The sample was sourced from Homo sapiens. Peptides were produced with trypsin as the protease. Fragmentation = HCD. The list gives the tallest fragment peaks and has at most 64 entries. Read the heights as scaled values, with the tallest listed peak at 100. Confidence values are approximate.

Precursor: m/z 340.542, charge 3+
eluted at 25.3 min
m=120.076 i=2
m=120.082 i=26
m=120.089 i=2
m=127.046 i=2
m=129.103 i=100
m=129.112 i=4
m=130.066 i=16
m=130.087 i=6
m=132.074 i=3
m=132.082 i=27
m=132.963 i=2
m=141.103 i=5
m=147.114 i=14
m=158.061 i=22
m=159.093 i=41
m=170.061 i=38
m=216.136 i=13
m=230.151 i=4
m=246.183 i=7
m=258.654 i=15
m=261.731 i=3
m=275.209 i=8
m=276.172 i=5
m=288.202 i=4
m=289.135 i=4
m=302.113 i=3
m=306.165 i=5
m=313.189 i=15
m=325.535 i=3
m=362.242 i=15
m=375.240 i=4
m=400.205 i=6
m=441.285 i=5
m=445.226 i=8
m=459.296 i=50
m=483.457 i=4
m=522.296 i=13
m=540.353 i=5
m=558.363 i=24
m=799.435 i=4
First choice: WFKVPSKK, very high, 99%
Calculated monoisotopic mass: 1018.5964 Da
Explained intensity: 61%
Bonds covered: 5 of 7
Protein's organism: Homo sapiens
Observed mass: 1018.604 Da
Annotated peaks: 120.08 (imm. F) | 129.10 (y1-18) | 130.09 (y1-17) | 147.11 (y1) | 159.09 (imm. W) | 230.15 (y4^2) | 275.21 (y2) | 306.17 (a2) | 313.19 (int(PSK)) | 362.24 (y3) | 375.24 (int(FKV)) | 441.29 (y4-18) | 445.23 (b3-17) | 459.30 (y4) | 540.35 (y5-18) | 558.36 (y5)